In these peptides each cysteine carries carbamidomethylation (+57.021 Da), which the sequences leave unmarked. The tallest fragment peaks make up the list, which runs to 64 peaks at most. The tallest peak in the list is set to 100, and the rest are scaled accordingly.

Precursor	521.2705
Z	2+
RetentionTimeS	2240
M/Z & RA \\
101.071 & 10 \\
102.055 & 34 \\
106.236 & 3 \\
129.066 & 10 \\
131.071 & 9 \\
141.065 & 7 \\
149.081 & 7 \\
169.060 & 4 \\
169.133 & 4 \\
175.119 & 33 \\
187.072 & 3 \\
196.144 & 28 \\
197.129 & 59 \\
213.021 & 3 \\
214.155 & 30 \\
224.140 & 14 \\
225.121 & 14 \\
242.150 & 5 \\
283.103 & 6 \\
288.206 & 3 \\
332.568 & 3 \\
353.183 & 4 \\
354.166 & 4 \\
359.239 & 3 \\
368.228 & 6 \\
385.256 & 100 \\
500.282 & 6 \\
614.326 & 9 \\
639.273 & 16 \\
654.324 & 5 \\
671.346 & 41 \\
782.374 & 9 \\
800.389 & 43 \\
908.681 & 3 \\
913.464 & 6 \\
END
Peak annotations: 101.071 a1 | 102.055 imm. E | 169.060 int(EG-H2O) | 175.119 y1 | 187.072 int(EG) | 214.155 a2 | 224.140 b2-H2O | 225.121 b2-NH3 | 242.150 b2 | 288.206 y2 | 353.183 b3-H2O | 354.166 b3-NH3 | 368.228 y3-NH3 | 385.256 y3 | 500.282 y4 | 614.326 y5 | 639.273 b6-H2O | 654.324 y6-NH3 | 671.346 y6 | 782.374 y7-H2O | 800.389 y7
Sequence: QLEGNDPLR
Probability correct: 99%
Modified residues: none
Formula: C43H72N14O16
Mass error: +1.3 ppm
Backbone bonds with an ion: 7 of 8
Source protein: Stabilin-2 (STAB2, Q8WWQ8)
Protein positions: 2541-2549
Observed mass: 1040.526 Da
Stretches of unproven order: Q1-L2

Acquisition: The biological source of the sample is Homo sapiens. The sample: material: cultured cells incubated with human plasma; treatment: human plasma and biotin (TurboID proximity labeling); extract: streptavidin pull-down of biotinylated proteins. Protease for the digest: trypsin. MS instrument: Q Exactive | fragmentation: HCD.